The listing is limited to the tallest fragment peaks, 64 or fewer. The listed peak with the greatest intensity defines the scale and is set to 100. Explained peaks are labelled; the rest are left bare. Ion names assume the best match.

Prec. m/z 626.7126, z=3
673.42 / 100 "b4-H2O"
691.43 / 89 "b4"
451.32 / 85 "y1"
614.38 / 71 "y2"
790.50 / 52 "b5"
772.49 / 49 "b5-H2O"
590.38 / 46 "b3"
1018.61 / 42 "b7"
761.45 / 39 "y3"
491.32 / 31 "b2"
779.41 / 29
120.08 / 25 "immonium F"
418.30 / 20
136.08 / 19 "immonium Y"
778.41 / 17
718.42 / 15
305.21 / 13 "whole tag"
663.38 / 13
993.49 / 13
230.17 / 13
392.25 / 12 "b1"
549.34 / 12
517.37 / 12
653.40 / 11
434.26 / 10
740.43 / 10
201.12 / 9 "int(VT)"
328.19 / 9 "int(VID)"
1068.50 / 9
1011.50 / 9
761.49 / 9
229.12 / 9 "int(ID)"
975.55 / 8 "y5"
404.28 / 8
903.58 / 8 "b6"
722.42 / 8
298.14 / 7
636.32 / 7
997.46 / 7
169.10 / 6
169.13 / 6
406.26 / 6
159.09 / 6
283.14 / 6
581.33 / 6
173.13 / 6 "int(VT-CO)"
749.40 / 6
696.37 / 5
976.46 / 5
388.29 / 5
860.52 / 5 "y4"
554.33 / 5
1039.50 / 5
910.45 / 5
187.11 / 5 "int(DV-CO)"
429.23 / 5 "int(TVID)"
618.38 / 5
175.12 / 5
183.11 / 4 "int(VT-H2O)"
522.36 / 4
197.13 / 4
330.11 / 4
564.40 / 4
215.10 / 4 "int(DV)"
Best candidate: [TMTpro]-SVVTVIDVFYK[TMTpro]
Reliability: very strong, 99%
Molecular formula: C77[13C]14H146N14[15N]4O23 | Calculated mass: 1877.1159 Da | Matched intensity: 69% | Cleavages seen: 10 of 10 | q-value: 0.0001 | From protein: Filaggrin-2 (FLG2, Q5D862) | Species: Homo sapiens | Precursor neutral mass: 1877.116 Da

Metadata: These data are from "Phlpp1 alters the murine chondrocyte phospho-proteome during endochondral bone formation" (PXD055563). The biological material was derived from Mus musculus. Enzyme: trypsin. The spectra were recorded on Orbitrap Fusion Lumos.